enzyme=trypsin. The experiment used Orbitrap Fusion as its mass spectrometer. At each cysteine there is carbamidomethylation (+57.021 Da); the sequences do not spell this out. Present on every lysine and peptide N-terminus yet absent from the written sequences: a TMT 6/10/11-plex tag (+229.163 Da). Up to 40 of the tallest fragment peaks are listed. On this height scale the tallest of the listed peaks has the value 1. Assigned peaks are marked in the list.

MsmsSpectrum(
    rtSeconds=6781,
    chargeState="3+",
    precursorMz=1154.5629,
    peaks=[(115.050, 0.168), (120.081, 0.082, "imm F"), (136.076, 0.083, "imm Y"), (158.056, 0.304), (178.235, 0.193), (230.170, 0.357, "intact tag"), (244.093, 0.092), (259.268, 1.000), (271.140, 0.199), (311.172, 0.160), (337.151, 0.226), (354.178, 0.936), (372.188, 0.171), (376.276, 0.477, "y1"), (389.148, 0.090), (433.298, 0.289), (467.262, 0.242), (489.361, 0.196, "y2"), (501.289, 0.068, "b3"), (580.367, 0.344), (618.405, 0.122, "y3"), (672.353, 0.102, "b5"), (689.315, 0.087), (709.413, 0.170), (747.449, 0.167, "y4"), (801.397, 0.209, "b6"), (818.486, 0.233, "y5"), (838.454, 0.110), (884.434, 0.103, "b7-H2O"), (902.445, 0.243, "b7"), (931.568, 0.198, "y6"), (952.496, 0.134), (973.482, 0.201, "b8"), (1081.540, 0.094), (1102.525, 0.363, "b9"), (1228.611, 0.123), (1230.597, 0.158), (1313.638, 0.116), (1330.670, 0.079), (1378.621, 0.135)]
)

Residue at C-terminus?
K (lysine).

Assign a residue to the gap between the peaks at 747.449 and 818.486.
The match is alanine (A): gap 71.037, residue mass 71.037.

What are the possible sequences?
EAAGNETAEQM(+15.99)VQSVYDDFTVIAEELK
Confidence: 0.90
Not ruled out: none close

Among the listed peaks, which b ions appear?
b3, b5, b6, b7, b8 and b9.

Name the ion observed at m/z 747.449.
The annotation at m/z 747.449 is y4, which stands for the last 4 residues (EELK), charge 1+.

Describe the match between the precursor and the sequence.
Theory gives m/z 1154.5727; the error is then -8.5 ppm.

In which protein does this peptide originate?
General stress protein 20U (dps, P80879), residues 82 to 108.